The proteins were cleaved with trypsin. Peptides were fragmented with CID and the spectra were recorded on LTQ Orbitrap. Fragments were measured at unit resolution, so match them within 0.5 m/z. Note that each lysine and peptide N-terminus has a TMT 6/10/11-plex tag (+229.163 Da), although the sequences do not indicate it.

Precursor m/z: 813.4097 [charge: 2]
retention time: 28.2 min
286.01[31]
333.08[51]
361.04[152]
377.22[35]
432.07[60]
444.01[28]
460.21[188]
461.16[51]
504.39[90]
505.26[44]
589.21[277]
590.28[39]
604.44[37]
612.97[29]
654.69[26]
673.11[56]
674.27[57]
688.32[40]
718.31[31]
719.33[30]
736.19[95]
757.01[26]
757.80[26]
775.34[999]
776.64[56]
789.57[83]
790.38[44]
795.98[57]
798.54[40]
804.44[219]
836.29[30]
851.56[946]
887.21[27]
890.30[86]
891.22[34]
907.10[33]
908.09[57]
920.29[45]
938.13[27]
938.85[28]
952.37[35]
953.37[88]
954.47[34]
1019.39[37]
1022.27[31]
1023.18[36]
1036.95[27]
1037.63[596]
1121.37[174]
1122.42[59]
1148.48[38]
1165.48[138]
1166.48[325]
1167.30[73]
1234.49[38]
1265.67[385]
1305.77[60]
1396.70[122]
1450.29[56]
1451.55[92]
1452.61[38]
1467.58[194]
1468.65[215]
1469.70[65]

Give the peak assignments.
mz,ion
286.01,y2-NH3
333.08,a1
361.04,b1
432.07,a2
460.21,b2
589.21,y5 or b3
688.32,y6
718.31,b4-H2O
736.19,b4
775.34,y7
804.44,parent-H2O++
851.56,b5
890.30,y8
891.22,y8 M+1
920.29,b6-H2O
1037.63,y9 or b7
1165.48,b8
1166.48,y10
1167.30,y10 M+1
1234.49,b9-H2O
1265.67,y11
1451.55,b11
1452.61,b11 M+1

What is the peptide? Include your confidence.
* MVEFDSVQSAQR 0.99

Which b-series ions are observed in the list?
b1, b2, b4, b5, b8 and b11.

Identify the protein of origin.
Heterogeneous nuclear ribonucleoprotein L (HNRNPL, P14866), residues 235 to 246.

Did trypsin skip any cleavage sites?
It has none.

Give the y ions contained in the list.
y6, y7, y8, y10 and y11.